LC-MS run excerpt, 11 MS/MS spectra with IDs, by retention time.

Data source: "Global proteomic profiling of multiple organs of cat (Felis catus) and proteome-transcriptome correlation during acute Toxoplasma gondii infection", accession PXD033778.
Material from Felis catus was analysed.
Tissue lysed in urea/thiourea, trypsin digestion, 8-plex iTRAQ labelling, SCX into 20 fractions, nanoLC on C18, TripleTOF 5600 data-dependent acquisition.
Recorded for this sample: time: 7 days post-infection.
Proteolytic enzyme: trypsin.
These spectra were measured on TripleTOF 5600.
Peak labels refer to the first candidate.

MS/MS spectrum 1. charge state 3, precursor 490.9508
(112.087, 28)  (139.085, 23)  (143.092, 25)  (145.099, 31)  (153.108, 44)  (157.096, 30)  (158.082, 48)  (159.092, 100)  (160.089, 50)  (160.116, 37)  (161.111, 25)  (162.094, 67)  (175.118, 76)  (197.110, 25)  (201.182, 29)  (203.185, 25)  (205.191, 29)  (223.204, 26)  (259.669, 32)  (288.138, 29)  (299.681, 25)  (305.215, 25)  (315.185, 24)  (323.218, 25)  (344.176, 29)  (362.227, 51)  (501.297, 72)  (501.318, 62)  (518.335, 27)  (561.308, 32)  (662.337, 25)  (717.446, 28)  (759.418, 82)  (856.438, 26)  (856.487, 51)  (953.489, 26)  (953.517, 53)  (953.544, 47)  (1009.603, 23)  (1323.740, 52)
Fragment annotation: 175.118 is y1 +R | 561.308 is y4 +VTW | 759.418 is y6 +PT | 953.517 is y8 +PP | 362.227 is b1 +[iTRAQ8plex]-G | 518.335 is b2 +R | 259.669 is b2^2 | 1009.603 is b7 | 344.176 is y2-NH3 | 501.318 is b2-NH3 | 299.681 is b3-NH3^2 | 112.087 is immonium R-NH3 | 159.092 is immonium W
Leading candidate: [iTRAQ8plex]-GRPPPTVTWR (confidence 99%)
PTMs: an iTRAQ 8-plex tag on the N-terminus
Formula: C60[13C]7H107N20[15N]O16
Monoisotopic mass: 1469.8410 Da
Error: -7.1 ppm
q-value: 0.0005
Protein's organism: Felis catus

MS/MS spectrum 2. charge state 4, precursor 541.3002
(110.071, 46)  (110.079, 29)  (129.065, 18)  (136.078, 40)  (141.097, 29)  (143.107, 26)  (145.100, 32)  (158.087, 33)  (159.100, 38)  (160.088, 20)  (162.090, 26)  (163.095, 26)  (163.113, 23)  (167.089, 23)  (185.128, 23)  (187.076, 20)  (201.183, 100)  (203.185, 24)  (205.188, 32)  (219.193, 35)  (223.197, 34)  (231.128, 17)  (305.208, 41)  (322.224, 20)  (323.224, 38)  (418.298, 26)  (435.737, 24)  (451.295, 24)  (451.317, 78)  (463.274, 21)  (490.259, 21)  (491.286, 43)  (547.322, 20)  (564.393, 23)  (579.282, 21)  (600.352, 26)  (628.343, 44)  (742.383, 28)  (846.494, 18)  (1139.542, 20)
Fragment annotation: 451.317 is y1 +K[iTRAQ8plex] | 564.393 is y2 +I | 491.286 is b1 +[iTRAQ8plex]-W | 628.343 is b2 +H | 742.383 is b3 +N | 579.282 is b7^2 | 1139.542 is b7-H2O | 600.352 is a2 | 110.071 is immonium H | 305.208 is cleaved tag
Leading candidate: [iTRAQ8plex]-WHNQETGEQIAIK[iTRAQ8plex] (confidence 99%)
PTMs: an iTRAQ 8-plex tag on the N-terminus and an iTRAQ 8-plex tag on K13
Formula: C82[13C]14H152N26[15N]2O28
Monoisotopic mass: 2161.1741 Da
Error: -1.1 ppm
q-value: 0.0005
Protein's organism: Felis catus

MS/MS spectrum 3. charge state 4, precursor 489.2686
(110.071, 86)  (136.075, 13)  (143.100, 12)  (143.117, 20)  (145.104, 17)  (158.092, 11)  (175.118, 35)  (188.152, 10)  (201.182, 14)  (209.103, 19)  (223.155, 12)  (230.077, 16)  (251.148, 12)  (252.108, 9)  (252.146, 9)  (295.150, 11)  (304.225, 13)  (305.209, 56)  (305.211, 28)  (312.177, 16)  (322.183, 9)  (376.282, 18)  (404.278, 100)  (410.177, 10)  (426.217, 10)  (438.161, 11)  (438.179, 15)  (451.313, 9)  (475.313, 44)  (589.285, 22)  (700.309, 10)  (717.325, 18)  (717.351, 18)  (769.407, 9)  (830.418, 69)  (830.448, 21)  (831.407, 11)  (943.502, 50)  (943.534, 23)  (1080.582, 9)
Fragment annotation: 175.118 is y1 +R | 312.177 is y2 +H | 426.217 is y3 +N | 589.285 is y4 +Y | 295.150 is y4^2 | 717.351 is y5 +Q | 830.418 is y6 +L | 943.502 is y7 +L | 1080.582 is y8 +H | 404.278 is b1 +[iTRAQ8plex]-V | 475.313 is b2 +A | 158.092 is y1-NH3 | 700.309 is y5-NH3 | 376.282 is a1 | 209.103 is int AH | 223.155 is int HL-CO | 230.077 is int ND | 251.148 is int HL | 252.108 is int NH | 322.183 is int AHL | 110.071 is immonium H | 136.075 is immonium Y | 305.211 is cleaved tag
Leading candidate: [iTRAQ8plex]-VAVNDAHLLQYNHR (confidence 99%)
PTMs: an iTRAQ 8-plex tag on the N-terminus
Formula: C79[13C]7H136N27[15N]O24
Monoisotopic mass: 1953.0487 Da
Error: -1.8 ppm
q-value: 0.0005
Protein's organism: Felis catus

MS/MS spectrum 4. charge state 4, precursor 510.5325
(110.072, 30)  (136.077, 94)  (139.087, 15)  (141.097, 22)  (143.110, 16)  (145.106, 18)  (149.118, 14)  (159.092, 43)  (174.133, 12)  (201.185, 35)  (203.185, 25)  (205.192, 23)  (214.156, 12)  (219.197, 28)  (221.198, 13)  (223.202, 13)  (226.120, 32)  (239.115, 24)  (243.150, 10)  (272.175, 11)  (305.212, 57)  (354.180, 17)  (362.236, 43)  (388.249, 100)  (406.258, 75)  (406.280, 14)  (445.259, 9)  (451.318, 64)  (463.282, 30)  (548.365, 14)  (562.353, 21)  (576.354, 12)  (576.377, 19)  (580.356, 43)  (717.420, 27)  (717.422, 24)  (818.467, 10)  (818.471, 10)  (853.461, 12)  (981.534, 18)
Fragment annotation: 451.318 is y1 +K[iTRAQ8plex] | 580.356 is y2 +E | 717.420 is y3 +H | 818.467 is y4 +T | 981.534 is y5 +Y | 406.258 is b1 +[iTRAQ8plex]-T | 562.353 is y2-H2O | 110.072 is immonium H | 136.077 is immonium Y | 159.092 is immonium W | 305.212 is cleaved tag
Leading candidate: [iTRAQ8plex]-TPQQLWYTHEK[iTRAQ8plex] (confidence 99%)
PTMs: an iTRAQ 8-plex tag on the N-terminus and an iTRAQ 8-plex tag on K11
Formula: C80[13C]14H143N23[15N]2O25
Monoisotopic mass: 2038.1097 Da
Error: -4.3 ppm
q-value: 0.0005
Protein's organism: Felis catus

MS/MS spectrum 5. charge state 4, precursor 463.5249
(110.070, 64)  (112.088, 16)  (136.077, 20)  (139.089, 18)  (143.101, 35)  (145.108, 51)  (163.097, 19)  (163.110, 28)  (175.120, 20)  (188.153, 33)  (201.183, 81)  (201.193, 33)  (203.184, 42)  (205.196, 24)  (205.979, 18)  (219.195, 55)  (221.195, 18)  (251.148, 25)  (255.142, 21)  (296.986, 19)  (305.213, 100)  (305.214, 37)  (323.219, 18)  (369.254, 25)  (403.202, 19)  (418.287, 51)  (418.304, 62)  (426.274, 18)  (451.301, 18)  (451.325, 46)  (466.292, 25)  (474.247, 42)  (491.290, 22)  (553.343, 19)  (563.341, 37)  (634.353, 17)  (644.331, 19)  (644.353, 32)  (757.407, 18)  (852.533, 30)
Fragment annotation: 175.120 is y1 +R | 403.202 is y3 +NN | 474.247 is y4 +A | 644.353 is y6 +GI | 369.254 is b1^2 +[iTRAQ8plex]-K[iTRAQ8plex] | 852.533 is b2 +D | 491.290 is b3^2 +E | 305.213 is cleaved tag
Leading candidate: [iTRAQ8plex]-K[iTRAQ8plex]DEILGIANNR (confidence 90%)
PTMs: an iTRAQ 8-plex tag on the N-terminus and an iTRAQ 8-plex tag on K1
Formula: C66[13C]14H139N23[15N]2O24
Monoisotopic mass: 1850.0835 Da
Error: -7.0 ppm
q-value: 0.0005
Protein's organism: Felis catus

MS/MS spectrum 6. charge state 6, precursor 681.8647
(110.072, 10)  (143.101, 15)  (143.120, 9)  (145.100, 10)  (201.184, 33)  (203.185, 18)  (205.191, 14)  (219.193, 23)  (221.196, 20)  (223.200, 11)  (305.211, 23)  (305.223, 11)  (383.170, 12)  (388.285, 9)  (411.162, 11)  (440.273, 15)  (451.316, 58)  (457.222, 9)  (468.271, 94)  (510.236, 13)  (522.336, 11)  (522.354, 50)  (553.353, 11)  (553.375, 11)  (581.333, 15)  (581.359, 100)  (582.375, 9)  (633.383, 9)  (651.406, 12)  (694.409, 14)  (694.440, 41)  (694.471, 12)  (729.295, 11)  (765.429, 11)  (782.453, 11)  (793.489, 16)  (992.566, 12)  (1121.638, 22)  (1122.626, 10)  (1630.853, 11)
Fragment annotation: 451.316 is y1 +K[iTRAQ8plex] | 522.354 is y2 +A | 765.429 is y4 +NE | 468.271 is b1 +[iTRAQ8plex]-Y | 581.359 is b2 +L | 694.440 is b3 +I | 633.383 is y3-H2O | 440.273 is a1 | 411.162 is int TDGH | 992.566 is int PLEGYK[iTRAQ8plex] | 110.072 is immonium H | 305.211 is cleaved tag
Leading candidate: [iTRAQ8plex]-YLIVVTDGHPLEGYK[iTRAQ8plex]EPC[Carbamidomethyl]GGLEDAVNEAK[iTRAQ8plex] (confidence 90%)
PTMs: an iTRAQ 8-plex tag on the N-terminus, an iTRAQ 8-plex tag on K15, carbamidomethylation on C18 and an iTRAQ 8-plex tag on K29
Formula: C161[13C]21H289N44[15N]3O56S
Monoisotopic mass: 4085.1548 Da
Error: -2.5 ppm
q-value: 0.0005
Protein's organism: Felis catus

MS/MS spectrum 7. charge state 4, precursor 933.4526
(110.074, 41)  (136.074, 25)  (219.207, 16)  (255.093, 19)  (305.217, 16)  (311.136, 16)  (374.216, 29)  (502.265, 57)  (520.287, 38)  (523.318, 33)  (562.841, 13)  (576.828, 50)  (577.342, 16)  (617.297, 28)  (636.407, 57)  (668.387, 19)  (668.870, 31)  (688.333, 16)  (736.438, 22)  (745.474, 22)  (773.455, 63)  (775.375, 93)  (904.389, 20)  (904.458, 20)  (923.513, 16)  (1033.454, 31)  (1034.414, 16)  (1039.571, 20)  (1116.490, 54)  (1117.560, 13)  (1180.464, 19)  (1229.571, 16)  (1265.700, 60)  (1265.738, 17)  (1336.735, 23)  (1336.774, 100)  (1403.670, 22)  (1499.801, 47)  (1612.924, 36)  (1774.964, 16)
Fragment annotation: 374.216 is y3 +AQR | 502.265 is y4 +Q | 617.297 is y5 +D | 688.333 is y6 +A | 775.375 is y7 +S | 1033.454 is y9 +EE | 1116.490 is y20^2 | 523.318 is b2 +[iTRAQ8plex]-AF | 636.407 is b3 +I | 773.455 is b4 +H | 1039.571 is b6 +HE | 520.287 is b6^2 | 576.828 is b7^2 +L | 1265.738 is b8 +L | 1336.774 is b9 +A | 1499.801 is b10 +Y | 1612.924 is b11 +L | 1229.571 is y11-CH4SO | 110.074 is immonium H | 136.074 is immonium Y
Leading candidate: [iTRAQ8plex]-AFIHHELLAYLYSSADQSSLM[Oxidation]EESADQAQR (confidence 99%)
PTMs: an iTRAQ 8-plex tag on the N-terminus and oxidation on M21
Formula: C155[13C]7H248N43[15N]O55S
Monoisotopic mass: 3729.7888 Da
Error: -2.0 ppm
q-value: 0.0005
Protein's organism: Felis catus

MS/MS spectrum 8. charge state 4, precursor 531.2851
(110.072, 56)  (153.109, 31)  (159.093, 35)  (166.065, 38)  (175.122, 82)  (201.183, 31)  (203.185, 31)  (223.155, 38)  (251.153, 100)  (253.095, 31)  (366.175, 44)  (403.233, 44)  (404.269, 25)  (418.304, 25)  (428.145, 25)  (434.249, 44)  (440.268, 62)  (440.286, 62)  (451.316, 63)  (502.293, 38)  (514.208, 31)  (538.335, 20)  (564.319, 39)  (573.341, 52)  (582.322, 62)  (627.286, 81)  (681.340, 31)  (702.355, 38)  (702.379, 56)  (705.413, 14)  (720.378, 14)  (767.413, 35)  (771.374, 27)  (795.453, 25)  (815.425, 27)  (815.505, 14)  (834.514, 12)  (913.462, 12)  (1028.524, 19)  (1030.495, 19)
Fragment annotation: 175.122 is y1 +R | 403.233 is y3 +LD | 502.293 is y4 +V | 573.341 is y5 +A | 702.379 is y6 +E | 418.304 is b1 +[iTRAQ8plex]-L | 702.355 is b10-NH3^2 | 514.208 is int HDFN | 110.072 is immonium H
Leading candidate: [iTRAQ8plex]-LHDFNVGGYIEAVLDR (confidence 90%)
PTMs: an iTRAQ 8-plex tag on the N-terminus
Formula: C89[13C]7H148N25[15N]O28
Monoisotopic mass: 2121.1162 Da
Error: -2.3 ppm
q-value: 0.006
Protein's organism: Felis catus

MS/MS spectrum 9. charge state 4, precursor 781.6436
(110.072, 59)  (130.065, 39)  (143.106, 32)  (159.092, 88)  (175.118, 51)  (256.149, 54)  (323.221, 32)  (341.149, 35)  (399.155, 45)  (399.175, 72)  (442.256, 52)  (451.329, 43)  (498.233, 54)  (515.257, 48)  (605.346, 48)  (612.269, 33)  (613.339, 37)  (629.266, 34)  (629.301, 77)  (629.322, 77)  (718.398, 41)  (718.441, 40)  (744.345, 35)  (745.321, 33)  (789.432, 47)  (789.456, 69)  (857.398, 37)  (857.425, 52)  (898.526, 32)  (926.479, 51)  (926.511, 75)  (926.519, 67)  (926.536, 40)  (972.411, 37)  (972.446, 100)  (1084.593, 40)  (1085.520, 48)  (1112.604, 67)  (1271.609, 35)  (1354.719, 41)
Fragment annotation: 175.118 is y1 +R | 515.257 is y4 +PQD | 629.301 is y5 +N | 857.398 is y7 +LD | 972.446 is y8 +D | 1085.520 is y9 +I | 1271.609 is y11 +DA | 605.346 is b2 +[iTRAQ8plex]-HY | 789.456 is b4 +LA | 926.519 is b5 +H | 1112.604 is b6 +W | 613.339 is b7^2 +I | 1354.719 is b8 +E | 498.233 is y4-NH3 | 612.269 is y5-NH3 | 898.526 is a5 | 1084.593 is a6 | 110.072 is immonium H | 159.092 is immonium W
Leading candidate: [iTRAQ8plex]-HYLAHWIESQPWDAIDLDNPQDR (confidence 90%)
PTMs: an iTRAQ 8-plex tag on the N-terminus
Formula: C134[13C]7H203N38[15N]O42
Monoisotopic mass: 3122.5153 Da
Error: +9.6 ppm
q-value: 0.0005
Protein's organism: Felis catus

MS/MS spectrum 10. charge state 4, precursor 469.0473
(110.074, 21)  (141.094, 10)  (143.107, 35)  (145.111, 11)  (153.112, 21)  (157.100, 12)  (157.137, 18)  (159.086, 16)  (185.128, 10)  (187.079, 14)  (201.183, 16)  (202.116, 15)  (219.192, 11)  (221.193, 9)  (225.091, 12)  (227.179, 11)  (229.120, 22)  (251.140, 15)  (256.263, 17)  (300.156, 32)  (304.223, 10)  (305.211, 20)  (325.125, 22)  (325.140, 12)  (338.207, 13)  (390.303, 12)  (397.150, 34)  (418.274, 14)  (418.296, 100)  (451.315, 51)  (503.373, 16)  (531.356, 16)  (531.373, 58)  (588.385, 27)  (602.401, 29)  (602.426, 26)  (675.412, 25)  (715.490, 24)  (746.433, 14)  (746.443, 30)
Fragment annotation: 451.315 is y1 +K[iTRAQ8plex] | 588.385 is y2 +H | 675.412 is y3 +S | 338.207 is y3^2 | 746.443 is y4 +A | 418.296 is b1 +[iTRAQ8plex]-L | 531.373 is b2 +L | 602.426 is b3 +A | 715.490 is b4 +L | 390.303 is a1 | 185.128 is int LA | 300.156 is int LDA | 305.211 is cleaved tag
Leading candidate: [iTRAQ8plex]-LLALLDALASHK[iTRAQ8plex] (confidence 99%)
PTMs: an iTRAQ 8-plex tag on the N-terminus and an iTRAQ 8-plex tag on K12
Formula: C72[13C]14H149N21[15N]2O22
Monoisotopic mass: 1872.1658 Da
Error: -3.0 ppm
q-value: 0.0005
Protein's organism: Felis catus

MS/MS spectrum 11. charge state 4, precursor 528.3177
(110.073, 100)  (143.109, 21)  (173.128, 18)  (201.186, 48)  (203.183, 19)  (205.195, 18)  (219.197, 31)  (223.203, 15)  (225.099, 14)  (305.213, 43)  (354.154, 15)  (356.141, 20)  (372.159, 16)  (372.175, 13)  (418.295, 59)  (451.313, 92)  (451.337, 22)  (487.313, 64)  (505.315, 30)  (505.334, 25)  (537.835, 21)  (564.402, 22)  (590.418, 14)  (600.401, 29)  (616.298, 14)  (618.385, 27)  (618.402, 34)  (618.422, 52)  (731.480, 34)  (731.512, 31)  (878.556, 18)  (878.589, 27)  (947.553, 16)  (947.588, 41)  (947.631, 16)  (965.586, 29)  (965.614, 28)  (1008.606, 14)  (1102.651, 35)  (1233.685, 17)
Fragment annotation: 451.313 is y1 +K[iTRAQ8plex] | 564.402 is y2 +L | 1008.606 is y6 | 418.295 is b1 +[iTRAQ8plex]-L | 505.334 is b2 +S | 618.422 is b3 +L | 878.556 is b5 +IF | 965.586 is b6 +S | 1102.651 is b7 +H | 1233.685 is b8 +M | 487.313 is b2-H2O | 600.401 is b3-H2O | 947.588 is b6-H2O | 590.418 is a3 | 225.099 is int SH | 110.073 is immonium H | 305.213 is cleaved tag
Leading candidate: [iTRAQ8plex]-LSLIFSHMLAELK[iTRAQ8plex] (confidence 95%)
PTMs: an iTRAQ 8-plex tag on the N-terminus and an iTRAQ 8-plex tag on K13
Formula: C84[13C]14H164N22[15N]2O24S
Monoisotopic mass: 2109.2481 Da
Error: -3.1 ppm